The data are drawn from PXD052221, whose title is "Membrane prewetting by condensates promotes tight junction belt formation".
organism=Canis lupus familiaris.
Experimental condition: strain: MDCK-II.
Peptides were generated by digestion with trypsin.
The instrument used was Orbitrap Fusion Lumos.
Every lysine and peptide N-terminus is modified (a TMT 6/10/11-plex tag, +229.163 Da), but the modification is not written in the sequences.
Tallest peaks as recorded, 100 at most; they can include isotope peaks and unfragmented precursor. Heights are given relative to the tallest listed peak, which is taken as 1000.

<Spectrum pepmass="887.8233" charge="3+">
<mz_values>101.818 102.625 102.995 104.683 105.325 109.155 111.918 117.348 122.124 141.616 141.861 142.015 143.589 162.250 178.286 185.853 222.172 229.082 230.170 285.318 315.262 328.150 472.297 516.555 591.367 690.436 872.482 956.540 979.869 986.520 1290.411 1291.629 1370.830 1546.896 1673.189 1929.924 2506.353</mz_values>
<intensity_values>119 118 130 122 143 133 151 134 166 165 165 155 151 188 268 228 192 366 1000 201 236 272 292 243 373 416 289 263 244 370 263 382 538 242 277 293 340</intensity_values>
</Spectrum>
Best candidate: IELAEKLDQEDNDVNTK [fairly confident, 90%]
Calculated monoisotopic mass: 2660.4477 Da
Error: +0.1 ppm
Backbone bonds with an ion: 4 of 16
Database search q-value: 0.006
Observed mass: 2660.448 Da
Stretches of unproven order: I1-E2, L3-D8, Q9-D13, N15-K17
Ions assigned: tag ion (230.170) | a1 (315.262) | b2 (472.297) | y3 (591.367) | y4 (690.436) | b13²⁺ (986.520) | y9 (1291.629) | b8 (1370.830)